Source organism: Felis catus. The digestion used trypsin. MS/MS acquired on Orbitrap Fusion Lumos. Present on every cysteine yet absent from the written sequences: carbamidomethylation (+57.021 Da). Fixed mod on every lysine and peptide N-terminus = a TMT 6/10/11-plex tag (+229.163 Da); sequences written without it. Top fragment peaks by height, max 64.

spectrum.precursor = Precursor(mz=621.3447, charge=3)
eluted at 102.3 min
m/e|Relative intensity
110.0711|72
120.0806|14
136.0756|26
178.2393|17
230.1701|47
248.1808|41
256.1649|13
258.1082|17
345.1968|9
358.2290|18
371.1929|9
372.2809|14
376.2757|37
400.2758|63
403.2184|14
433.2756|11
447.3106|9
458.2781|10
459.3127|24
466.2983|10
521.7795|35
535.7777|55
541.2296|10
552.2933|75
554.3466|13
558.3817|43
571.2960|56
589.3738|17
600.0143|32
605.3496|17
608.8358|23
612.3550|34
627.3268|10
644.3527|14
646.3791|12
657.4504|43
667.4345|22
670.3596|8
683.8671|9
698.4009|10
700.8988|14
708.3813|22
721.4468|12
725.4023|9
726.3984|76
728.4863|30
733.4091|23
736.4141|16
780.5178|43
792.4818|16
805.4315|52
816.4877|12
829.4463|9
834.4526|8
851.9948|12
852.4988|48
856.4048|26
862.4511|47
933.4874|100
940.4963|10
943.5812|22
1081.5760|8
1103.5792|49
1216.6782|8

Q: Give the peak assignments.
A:
m/z 376.28: y1
m/z 721.45: y4
m/z 792.48: y5
m/z 345.20: b1
m/z 458.28: b2
m/z 605.35: b3
m/z 733.41: b4
m/z 862.45: b5
m/z 933.49: b6
m/z 535.78: b7++
m/z 571.30: b8++
m/z 670.36: b10++
m/z 459.31: y2-CH4SO
m/z 558.38: y3-CH4SO
m/z 657.45: y4-CH4SO
m/z 728.49: y5-CH4SO
m/z 834.45: a5
m/z 600.01: precursor-CH4SO+++
m/z 110.07: imm. H
m/z 120.08: imm. F
m/z 230.17: cleaved tag

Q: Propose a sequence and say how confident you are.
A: DLFQEAHAVVM[+15.9949]K
Confidence: 99%